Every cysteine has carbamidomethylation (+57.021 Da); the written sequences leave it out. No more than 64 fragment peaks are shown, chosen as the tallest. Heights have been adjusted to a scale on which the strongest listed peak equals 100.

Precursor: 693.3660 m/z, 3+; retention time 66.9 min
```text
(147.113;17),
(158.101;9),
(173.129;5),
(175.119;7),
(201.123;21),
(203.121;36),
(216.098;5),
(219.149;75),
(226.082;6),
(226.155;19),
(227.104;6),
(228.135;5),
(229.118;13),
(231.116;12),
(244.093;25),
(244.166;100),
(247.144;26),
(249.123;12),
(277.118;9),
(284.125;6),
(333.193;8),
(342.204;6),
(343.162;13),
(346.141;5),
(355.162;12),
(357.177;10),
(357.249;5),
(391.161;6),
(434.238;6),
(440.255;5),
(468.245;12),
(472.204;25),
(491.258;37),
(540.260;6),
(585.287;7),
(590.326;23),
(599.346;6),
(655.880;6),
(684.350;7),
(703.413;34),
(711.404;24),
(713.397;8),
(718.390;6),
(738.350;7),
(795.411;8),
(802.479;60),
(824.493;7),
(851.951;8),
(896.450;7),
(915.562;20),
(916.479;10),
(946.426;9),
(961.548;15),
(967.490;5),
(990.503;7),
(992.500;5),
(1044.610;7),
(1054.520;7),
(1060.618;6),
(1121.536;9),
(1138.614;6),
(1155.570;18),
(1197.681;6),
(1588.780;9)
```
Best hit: VFENYDIHVHLPEGAIPK (90%)
Formula: C97H144N24O27; Monoisotopic mass: 2077.0633 Da; Error: +6.2 ppm; Bond coverage: 12 of 17; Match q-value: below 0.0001
Peak assignments:
y2	244.166
a2	219.149
b2	247.144
y7	711.404
y2-H2O	226.155
y1	147.113
y9	961.548
int PEGAI	468.245
int PEGA	355.162
y16 2+	916.479
y13 2+	713.397
y15 2+	851.951
y8	824.493
y11 2+	599.346
int PEG	284.125
y11	1197.681
y12 2+	655.880
int FEN	391.161
y10	1060.618
y3	357.249
Apparently also in the isolation window: DLNEIVLVGGTTR [z=2] - y1 175.119, b2 229.118, b3 343.162, y4 434.238, b4 472.204, y5 491.258, b5 585.287, y6 590.326, y7 703.413, y8 802.479, y9 915.562, y10 1044.610

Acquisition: Taxon: Myxococcus xanthus DK 1622. Cells lysed in 2% SLS at 95 °C, reduced (TCEP), alkylated (iodoacetamide), acetone precipitated, trypsin digested, C18 desalted; nanoLC C18 120 min gradient on Q Exactive Plus, data-dependent MS/MS, label-free quantification (iBAQ). Recorded for this sample: strain: DK1622 derivative. Proteolysis was carried out with trypsin.